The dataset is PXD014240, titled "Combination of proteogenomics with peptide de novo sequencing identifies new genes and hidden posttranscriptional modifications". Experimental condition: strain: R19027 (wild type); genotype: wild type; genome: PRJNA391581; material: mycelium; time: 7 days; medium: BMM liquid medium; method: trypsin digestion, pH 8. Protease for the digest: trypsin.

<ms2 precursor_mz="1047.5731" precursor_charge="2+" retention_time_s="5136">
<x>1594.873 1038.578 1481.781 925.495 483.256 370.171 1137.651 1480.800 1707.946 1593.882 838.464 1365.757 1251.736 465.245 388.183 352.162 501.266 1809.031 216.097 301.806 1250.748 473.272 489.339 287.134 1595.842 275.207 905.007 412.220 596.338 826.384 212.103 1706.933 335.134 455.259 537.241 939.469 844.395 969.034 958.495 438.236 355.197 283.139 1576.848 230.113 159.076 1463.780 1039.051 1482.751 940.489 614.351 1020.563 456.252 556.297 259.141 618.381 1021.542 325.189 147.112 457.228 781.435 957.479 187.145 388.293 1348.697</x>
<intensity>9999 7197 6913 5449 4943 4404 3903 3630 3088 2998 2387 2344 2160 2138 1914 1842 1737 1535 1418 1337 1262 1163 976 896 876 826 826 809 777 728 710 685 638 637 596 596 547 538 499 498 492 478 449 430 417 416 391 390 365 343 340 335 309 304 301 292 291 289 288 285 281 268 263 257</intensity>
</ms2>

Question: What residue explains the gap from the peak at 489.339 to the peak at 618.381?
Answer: The gap equals 129.042 and corresponds to glutamate (E), which has a residue mass of 129.043.

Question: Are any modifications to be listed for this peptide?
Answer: None to report.

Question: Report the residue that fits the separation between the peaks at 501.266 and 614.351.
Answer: It works out to 113.085, which fits leucine or isoleucine (L/I) (residue mass 113.084).

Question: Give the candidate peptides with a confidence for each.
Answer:
#1 SAGATIIDDLVLSGYETLKK 99%

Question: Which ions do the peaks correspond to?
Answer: y1 at 147.112; y2 at 275.207; y3 at 388.293; y4 at 489.339; y5 at 618.381; y6 at 781.435; y7 at 838.464; y8 at 925.495; y9 at 1038.578; y10 at 1137.651; y11 at 1250.748; y12 at 1365.757; y13 at 1480.800; y14 at 1593.882; y15 at 1706.933; b2 at 159.076; b3 at 216.097; b4 at 287.134; b5 at 388.183; b6 at 501.266; b7 at 614.351; b9 at 844.395; b10 at 957.479; y9-H2O at 1020.563; y9-NH3 at 1021.542; y14-NH3 at 1576.848; b5-H2O at 370.171; b6-H2O at 483.256; b7-H2O at 596.338; b9-H2O at 826.384; b10-H2O at 939.469; a4 at 259.141; a6 at 473.272; precursor-NH3^2+ at 1039.051; int(GAT-H2O) at 212.103; int(GAT) at 230.113; int(IIDD) at 457.228

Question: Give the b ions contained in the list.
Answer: b2, b3, b4, b5, b6, b7, b9 and b10.

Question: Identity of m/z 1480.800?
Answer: That's y13 at m/z 1480.800, in other words the last 13 residues (DDLVLSGYETLKK), charge 1+.